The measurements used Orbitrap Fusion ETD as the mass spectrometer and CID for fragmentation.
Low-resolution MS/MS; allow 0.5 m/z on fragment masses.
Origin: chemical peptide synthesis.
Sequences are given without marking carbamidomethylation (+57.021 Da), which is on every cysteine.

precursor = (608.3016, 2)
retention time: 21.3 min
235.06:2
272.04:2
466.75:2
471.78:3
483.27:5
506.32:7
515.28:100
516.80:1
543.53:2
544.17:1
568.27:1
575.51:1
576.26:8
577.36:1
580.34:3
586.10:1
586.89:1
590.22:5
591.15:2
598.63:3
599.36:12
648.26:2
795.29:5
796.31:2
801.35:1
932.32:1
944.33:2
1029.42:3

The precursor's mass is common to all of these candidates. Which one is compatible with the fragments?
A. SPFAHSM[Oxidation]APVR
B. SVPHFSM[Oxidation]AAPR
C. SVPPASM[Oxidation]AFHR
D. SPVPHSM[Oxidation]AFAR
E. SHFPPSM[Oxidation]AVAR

B
How many b and y ions match? 1 for A, 9 for B, 4 for C, 2 for D and 0 for E.

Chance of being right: 99%
Peaks accounted for: 466.75 is y8^2 | 506.32 is y9-18^2 | 515.28 is y9^2 | 599.36 is precursor-18^2 | 648.26 is y6 | 795.29 is y7 | 796.31 is y7 13C | 944.33 is b9 | 1029.42 is y9